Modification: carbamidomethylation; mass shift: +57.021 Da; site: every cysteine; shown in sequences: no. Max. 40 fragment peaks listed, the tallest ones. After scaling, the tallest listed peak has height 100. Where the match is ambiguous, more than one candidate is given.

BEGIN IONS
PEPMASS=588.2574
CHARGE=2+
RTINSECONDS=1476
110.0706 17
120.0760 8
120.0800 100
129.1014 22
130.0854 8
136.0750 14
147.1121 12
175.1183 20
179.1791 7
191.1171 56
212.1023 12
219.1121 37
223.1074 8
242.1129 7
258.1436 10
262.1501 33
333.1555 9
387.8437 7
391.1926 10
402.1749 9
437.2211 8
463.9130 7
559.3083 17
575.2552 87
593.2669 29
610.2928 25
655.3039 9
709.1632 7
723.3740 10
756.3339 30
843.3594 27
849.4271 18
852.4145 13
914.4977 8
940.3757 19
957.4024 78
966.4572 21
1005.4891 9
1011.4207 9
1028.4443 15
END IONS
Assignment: FANSYW(ox)ESR
Confidence in the match: probable, 90%
Calculated mass: 1174.5043 Da
Bonds covered: 8 of 8
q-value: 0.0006
Observed mass: 1174.500 Da
Order taken from the database: none
What each peak is: imm(F) 120.0800 | imm(Y) 136.0750 | y1 175.1183 | a2 191.1171 | b2 219.1121 | y2 262.1501 | b3 333.1555 | y3 391.1926 | b4-H2O 402.1749 | y4-H2O 575.2552 | y4 593.2669 | y5 756.3339 | y6 843.3594 | y7-NH3 940.3757 | y7 957.4024 | y8-NH3 1011.4207 | y8 1028.4443

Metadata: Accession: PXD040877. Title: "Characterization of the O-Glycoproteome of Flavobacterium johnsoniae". The sample material stems from Flavobacterium johnsoniae UW101. Sample details: strain: UW101; extract: SDS-PAGE gel bands, trypsin digest. The protein sample was treated with trypsin for digestion. The measurements were made on Orbitrap Fusion Lumos.